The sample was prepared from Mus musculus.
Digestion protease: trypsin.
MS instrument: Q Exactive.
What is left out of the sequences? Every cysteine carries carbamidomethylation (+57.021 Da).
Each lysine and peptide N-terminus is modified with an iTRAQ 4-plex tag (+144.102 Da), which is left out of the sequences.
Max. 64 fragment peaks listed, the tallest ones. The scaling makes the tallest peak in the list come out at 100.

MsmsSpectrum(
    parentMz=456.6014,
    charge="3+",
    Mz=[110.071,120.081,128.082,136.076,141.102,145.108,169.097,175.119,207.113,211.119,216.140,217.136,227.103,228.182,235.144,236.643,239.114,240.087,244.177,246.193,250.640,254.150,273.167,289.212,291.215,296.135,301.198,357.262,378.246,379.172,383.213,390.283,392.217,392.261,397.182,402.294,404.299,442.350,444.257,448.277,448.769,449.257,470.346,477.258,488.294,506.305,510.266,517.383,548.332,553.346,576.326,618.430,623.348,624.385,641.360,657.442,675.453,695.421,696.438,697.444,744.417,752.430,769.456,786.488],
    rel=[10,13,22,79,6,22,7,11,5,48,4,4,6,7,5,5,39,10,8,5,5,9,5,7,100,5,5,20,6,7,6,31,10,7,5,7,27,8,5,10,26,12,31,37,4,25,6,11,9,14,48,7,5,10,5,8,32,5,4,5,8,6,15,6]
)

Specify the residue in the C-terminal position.
It is lysine (K).

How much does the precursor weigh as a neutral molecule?
1366.782 Da = 3 × (m/z − 1.00728).

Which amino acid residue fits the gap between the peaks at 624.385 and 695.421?
The gap comes to 71.036. The residue that fits is alanine (A), residue mass 71.037.

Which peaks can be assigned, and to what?
y1 +K at 291.215 | y2 +V at 390.283 | y3 +Y at 553.346 | y4 +A at 624.385 | y5 +A at 695.421 | b1 +Q at 273.167 | b3 +GF at 477.258 | b4 +V at 576.326 | b6 +PA at 744.417 | a4 at 548.332 | immonium F at 120.081 | immonium Y at 136.076 | whole tag at 145.108

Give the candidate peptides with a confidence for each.
QGFVPAAYVK
Match probability: 0.99

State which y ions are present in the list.
y1, y2, y3, y4 and y5.

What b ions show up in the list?
b1, b3, b4 and b6.

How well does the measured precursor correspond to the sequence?
The calculated value is m/z 456.6024, and the resulting error is -2.1 ppm.